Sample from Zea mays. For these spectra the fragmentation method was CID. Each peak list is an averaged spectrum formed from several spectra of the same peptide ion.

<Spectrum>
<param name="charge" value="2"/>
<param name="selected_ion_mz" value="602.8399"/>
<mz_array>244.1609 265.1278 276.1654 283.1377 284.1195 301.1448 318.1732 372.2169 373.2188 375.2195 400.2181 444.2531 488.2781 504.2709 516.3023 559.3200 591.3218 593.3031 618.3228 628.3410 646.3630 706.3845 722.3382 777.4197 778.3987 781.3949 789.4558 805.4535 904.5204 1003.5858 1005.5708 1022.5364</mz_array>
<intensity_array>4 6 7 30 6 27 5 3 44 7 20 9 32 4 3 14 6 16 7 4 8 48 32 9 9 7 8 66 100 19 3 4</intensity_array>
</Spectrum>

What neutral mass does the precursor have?
Neutral mass: 1203.665 Da; formula: (m/z − 1.00728) × 2.

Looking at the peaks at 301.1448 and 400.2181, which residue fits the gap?
That is a gap of 99.0733, so it matches valine (V) (residue mass 99.0684).

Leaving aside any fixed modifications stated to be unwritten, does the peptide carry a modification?
No reportable modification.

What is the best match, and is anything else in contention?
{"NSVVVFAPFKP": "high"}

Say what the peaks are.
244.1609 (y2), 276.1654 (int. FK), 283.1377 (b3-H2O), 284.1195 (b3-NH3), 301.1448 (b3), 318.1732 (int. VFA), 372.2169 (a4), 373.2188 (y3-H2O), 400.2181 (b4), 444.2531 (y8-NH3 2+), 488.2781 (y4), 559.3200 (y5), 628.3410 (b6-H2O), 646.3630 (b6), 706.3845 (y6), 805.4535 (y7), 904.5204 (y8), 1003.5858 (y9)

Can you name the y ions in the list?
y2, y4, y5, y6, y7, y8 and y9.

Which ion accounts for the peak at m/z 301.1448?
m/z 301.1448 is identified as b3, representing the first 3 residues (NSV), charge 1+.